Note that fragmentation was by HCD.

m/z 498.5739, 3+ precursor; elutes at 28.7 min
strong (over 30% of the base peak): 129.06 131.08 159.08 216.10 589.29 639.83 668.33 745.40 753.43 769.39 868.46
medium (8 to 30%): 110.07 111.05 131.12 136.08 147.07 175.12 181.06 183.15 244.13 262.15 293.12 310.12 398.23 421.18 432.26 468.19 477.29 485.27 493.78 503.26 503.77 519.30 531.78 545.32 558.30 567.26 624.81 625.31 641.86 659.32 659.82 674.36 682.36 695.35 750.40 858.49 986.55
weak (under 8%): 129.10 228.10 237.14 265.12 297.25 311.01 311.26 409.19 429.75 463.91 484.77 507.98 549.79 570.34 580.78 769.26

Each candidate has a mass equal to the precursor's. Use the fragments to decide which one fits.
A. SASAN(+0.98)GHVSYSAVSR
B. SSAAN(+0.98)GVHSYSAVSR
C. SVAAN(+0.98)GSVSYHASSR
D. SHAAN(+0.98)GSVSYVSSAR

It's A: SASAN(+0.98)GHVSYSAVSR. Match counts for b and y ions: 13 for A, 10 for B, 2 for C and 5 for D.

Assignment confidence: firm
Assignments: 110.07 [H immonium]; 131.08 [a2+]; 136.08 [Y immonium]; 159.08 [b2+]; 175.12 [y1+]; 228.10 [b3-H2O+]; 237.14 [int. HV]; 262.15 [y2+]; 310.12 [int. N(+0.98)GH]; 409.19 [int. N(+0.98)GHV]; 432.26 [y4+]; 503.26 [y9++]; 503.77 [y9++ 13C]; 519.30 [y5+]; 531.78 [y10++]; 567.26 [b12++]; 580.78 [y11-NH3++]; 589.29 [y11++]; 624.81 [y12++]; 625.31 [y12++ 13C]; 659.32 [y13-H2O++]; 659.82 [y13-H2O++ 13C]; 668.33 [y13++]; 682.36 [y6+]; 769.39 [y7+]; 868.46 [y8+]